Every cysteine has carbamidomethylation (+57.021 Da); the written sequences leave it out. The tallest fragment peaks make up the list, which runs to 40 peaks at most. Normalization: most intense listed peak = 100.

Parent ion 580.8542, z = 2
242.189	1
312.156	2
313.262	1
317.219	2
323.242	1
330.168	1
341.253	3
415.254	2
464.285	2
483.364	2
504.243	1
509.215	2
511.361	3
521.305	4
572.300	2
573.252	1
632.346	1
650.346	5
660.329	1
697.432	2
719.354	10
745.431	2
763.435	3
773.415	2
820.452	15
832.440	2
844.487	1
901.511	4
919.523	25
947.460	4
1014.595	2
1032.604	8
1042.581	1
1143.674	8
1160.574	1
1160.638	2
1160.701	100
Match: KIVGLEGFGIK
P(correct): 99%
Error: -2.3 ppm
Cleavages seen: 10 of 10
Observed mass: 1159.694 Da
Order not fixed by the main ion series: none
Marked peaks:
242.189	1 [b2+]
312.156	2 [?]
313.262	1 [a3+]
317.219	2 [y3+]
323.242	1 [b3-H2O+]
330.168	1 [?]
341.253	3 [b3+]
415.254	2 [?]
464.285	2 [y4+]
483.364	2 [a5+]
504.243	1 [?]
509.215	2 [?]
511.361	3 [b5+]
521.305	4 [y5+]
572.300	2 [?]
573.252	1 [?]
632.346	1 [y6-H2O+]
650.346	5 [y6+]
660.329	1 [?]
697.432	2 [b7+]
719.354	10 [?]
745.431	2 [y7-H2O+]
763.435	3 [y7+]
773.415	2 [?]
820.452	15 [y8+]
832.440	2 [?]
844.487	1 [b8+]
901.511	4 [b9+]
919.523	25 [y9+]
947.460	4 [?]
1014.595	2 [b10+]
1032.604	8 [y10+]
1042.581	1 [?]
1143.674	8 [?]
1160.574	1 [?]
1160.638	2 [?]
1160.701	100 [precursor+]

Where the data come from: Species: Akkermansia muciniphila ATCC BAA-835. The proteins had been digested by trypsin. MS instrument: timsTOF Pro.